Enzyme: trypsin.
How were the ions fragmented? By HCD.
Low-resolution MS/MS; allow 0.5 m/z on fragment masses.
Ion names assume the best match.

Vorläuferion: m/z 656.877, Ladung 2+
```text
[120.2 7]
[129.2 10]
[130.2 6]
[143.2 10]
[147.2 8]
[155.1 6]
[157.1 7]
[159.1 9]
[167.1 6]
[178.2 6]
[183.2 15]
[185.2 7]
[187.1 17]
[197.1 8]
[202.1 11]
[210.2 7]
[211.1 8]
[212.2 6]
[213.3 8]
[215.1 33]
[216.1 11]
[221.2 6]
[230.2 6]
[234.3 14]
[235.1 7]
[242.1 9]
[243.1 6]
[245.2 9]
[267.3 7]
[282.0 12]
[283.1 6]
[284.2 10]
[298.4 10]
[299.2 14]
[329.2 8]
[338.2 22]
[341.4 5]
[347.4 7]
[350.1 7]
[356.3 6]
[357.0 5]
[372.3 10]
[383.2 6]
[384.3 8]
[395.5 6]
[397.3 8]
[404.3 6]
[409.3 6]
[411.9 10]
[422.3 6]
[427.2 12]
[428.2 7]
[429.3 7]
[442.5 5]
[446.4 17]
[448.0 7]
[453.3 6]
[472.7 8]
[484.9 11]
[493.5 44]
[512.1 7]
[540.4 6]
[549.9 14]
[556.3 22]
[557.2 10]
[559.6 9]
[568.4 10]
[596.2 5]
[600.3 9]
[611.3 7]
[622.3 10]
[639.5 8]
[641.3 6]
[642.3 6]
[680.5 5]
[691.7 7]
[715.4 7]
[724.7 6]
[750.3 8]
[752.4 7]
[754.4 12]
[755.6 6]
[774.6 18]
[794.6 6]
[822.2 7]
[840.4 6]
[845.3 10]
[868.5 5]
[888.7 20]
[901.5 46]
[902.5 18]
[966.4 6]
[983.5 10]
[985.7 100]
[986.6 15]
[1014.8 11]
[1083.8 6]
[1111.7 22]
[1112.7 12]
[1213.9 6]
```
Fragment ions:
147.2	y(1) +K
234.3	y(2) +S
347.4	y(3) +L
446.4	y(4) +V
559.6	y(5) +I
774.6	y(7) +SQ
888.7	y(8) +N
985.7	y(9) +P
493.5	y(9)^2
549.9	y(10)^2 +L
1213.9	y(11) +D
215.1	b(2) +VD
754.4	b(7)
129.2	y(1)-H2O
429.3	y(4)-NH3
197.1	b(2)-H2O
187.1	a(2)
397.3	a(4)
755.6	b(7) 13C
986.6	y(9) 13C
ID: VDLPNSQIVLSK [almost certain]
Theoretical neutral mass: 1311.7398 Da | Explained intensity: 34% | Cleavages seen: 10 of 11 | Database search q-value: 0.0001